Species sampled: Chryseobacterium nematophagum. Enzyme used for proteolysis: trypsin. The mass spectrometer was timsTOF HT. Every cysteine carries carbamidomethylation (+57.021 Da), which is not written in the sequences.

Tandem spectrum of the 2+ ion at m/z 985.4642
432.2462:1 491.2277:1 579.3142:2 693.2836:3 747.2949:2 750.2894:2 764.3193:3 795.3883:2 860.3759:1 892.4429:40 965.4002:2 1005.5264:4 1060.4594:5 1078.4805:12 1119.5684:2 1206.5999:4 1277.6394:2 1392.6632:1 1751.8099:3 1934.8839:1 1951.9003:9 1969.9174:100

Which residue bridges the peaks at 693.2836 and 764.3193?
The residue mass of alanine (A) is 71.0371, which matches the gap of 71.0357.

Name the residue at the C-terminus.
Lysine, K.

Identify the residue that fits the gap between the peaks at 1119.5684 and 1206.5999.
That is a gap of 87.0315, so it matches serine (S) (residue mass 87.0320).

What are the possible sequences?
FAGTNSDASNIPSEFDAVK
ID confidence: 0.99

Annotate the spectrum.
y4	432.2462
b5	491.2277
y5	579.3142
b7	693.2836
b8-NH3	747.2949
b8	764.3193
y7	795.3883
y8	892.4429
b10	965.4002
y9	1005.5264
b11	1078.4805
y10	1119.5684
y11	1206.5999
y12	1277.6394
y13	1392.6632
y17	1751.8099
p	1969.9174

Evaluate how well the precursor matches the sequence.
+3.7 ppm, based on a calculated m/z of 985.4605.

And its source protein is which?
Zinc metalloprotease (D1632_04510, A0A3M7LD45), residues 122 to 140 (other genes whose proteins hold it: 1).

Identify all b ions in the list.
b5, b7, b8, b10 and b11.